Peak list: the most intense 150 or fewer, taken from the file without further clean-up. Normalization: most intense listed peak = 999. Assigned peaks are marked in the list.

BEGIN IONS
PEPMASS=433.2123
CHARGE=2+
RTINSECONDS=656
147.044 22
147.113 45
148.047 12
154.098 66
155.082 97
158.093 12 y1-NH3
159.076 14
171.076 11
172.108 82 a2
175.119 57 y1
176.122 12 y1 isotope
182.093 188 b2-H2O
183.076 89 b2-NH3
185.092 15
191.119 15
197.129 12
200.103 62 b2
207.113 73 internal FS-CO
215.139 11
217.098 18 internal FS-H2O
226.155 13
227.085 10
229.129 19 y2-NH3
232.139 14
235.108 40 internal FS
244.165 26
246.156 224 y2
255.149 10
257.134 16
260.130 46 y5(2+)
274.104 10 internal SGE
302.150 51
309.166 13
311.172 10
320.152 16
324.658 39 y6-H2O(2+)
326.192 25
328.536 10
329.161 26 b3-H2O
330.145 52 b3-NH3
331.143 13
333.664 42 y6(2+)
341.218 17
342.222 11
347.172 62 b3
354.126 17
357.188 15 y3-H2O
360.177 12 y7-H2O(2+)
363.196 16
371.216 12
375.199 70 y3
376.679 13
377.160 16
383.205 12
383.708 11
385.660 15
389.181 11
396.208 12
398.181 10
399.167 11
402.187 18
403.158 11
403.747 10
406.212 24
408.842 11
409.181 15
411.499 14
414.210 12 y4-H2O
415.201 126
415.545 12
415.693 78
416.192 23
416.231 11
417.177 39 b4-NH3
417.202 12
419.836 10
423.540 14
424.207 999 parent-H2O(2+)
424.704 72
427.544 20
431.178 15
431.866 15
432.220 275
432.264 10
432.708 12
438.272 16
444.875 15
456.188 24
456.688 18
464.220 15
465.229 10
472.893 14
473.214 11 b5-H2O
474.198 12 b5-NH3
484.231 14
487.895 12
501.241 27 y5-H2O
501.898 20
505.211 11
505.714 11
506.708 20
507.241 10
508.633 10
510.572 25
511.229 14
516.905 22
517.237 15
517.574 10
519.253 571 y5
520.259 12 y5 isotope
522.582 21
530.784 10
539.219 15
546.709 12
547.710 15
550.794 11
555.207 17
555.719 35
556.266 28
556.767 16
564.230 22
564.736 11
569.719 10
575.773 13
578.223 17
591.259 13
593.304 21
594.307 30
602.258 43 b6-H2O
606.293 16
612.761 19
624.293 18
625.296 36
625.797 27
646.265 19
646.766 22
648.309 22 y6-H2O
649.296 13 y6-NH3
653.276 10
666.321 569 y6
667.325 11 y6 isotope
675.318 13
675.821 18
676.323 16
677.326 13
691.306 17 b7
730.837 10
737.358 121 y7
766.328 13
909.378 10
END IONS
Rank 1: QAFSGEAR
Confidence: 99%
PTMs: none | Mass error: +1.2 ppm | Share of listed intensity explained: 61% | Bonds covered: 6 of 7 | Residues whose order the peaks leave open: S4-G5

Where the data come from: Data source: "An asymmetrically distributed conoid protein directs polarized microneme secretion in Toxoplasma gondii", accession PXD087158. Material from Toxoplasma gondii ME49 was analysed. Sample conditions: extract: streptavidin enrichment of biotinylated proteins, in-gel tryptic digest. The protease used was trypsin.